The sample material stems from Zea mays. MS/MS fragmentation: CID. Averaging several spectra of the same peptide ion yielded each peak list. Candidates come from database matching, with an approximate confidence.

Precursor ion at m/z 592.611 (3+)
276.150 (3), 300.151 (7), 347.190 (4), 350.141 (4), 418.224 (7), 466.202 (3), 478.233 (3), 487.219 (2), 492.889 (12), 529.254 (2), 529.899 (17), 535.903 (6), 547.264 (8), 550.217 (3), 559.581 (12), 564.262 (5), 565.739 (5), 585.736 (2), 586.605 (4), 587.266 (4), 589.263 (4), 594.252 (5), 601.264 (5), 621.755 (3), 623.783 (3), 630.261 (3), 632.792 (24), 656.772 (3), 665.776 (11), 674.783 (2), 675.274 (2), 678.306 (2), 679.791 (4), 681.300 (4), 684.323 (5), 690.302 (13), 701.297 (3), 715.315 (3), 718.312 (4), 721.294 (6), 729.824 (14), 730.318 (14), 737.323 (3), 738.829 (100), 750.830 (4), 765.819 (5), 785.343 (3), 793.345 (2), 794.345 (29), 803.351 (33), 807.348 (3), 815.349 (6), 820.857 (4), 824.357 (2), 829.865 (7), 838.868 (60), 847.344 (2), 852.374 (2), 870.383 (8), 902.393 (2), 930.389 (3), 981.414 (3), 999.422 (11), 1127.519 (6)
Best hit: VAEPDHKEEGHEAAEK [99%]
Monoisotopic mass: 1774.8122 Da
Cleavages seen: 14 of 15
Residues the ladder does not order: E9-G10
Assignments: y2 (276.150), b3 (300.151), y3 (347.190), internal PDH (350.141), y4 (418.224), internal PDHK (478.233), y13^3 (492.889), y5-H2O (529.254), y14^3 (535.903), y5 (547.264), y15^3 (559.581), y10^2 (564.262), prec-H2O^3 (586.605), y11-H2O^2 (623.783), y11^2 (632.792), b12^2 (679.791), y12-H2O^2 (681.300), y6 (684.323), y12^2 (690.302), b13^2 (715.315), y13-H2O^2 (729.824), y13-NH3^2 (730.318), y13^2 (738.829), b14^2 (750.830), y14-H2O^2 (794.345), y14^2 (803.351), b15^2 (815.349), y15-H2O^2 (829.865), y15^2 (838.868), y8-H2O (852.374), y8 (870.383), y9-H2O (981.414), y9 (999.422), y10 (1127.519)